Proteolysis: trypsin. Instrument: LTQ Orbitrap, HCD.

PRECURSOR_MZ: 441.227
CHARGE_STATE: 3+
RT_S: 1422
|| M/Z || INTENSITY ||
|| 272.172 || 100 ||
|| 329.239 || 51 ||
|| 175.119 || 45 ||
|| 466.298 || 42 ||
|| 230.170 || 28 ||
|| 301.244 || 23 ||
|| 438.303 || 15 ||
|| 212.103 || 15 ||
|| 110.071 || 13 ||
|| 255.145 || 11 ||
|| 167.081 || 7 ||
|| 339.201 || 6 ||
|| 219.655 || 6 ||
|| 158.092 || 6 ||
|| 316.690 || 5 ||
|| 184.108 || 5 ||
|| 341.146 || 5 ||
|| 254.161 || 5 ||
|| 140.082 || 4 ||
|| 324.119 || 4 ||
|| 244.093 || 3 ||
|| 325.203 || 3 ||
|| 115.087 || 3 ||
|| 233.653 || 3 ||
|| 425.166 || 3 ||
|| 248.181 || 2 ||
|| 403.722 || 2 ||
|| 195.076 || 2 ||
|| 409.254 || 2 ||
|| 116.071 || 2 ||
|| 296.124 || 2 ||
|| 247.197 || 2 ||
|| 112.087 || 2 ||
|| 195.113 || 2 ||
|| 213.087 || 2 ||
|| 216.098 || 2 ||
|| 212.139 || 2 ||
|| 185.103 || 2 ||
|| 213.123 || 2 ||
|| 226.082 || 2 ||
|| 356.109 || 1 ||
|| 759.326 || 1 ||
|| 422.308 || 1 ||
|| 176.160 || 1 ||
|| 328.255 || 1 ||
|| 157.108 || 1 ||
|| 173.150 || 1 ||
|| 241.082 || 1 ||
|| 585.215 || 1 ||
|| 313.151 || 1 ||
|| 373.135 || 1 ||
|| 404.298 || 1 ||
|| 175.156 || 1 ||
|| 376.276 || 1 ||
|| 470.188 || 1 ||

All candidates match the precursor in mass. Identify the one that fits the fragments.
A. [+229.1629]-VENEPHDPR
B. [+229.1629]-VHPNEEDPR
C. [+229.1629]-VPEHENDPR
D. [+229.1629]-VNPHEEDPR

(B)
Match counts for b and y ions: 3 for A, 8 for B, 3 for C and 5 for D.

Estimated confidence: 99%
Interpreted peaks: y1 (175.12), y2 (272.17), y6 (759.33), b1 (329.24), b2 (466.30), b2++ (233.65), b4++ (339.20), b5++ (403.72), y1-H2O (157.11), y1-NH3 (158.09), y2-H2O (254.16), y2-NH3 (255.15), a1 (301.24), a2 (438.30), internal PN-CO (184.11), internal PN (212.10), internal DP (213.09), internal NE-CO (216.10), internal NE-H2O (226.08), internal NE (244.09), internal PNE (341.15), internal NEE (373.14), internal PNEE (470.19), internal PNEED (585.22), immonium H (110.07), immonium R-NH3 (112.09), intact tag (230.17)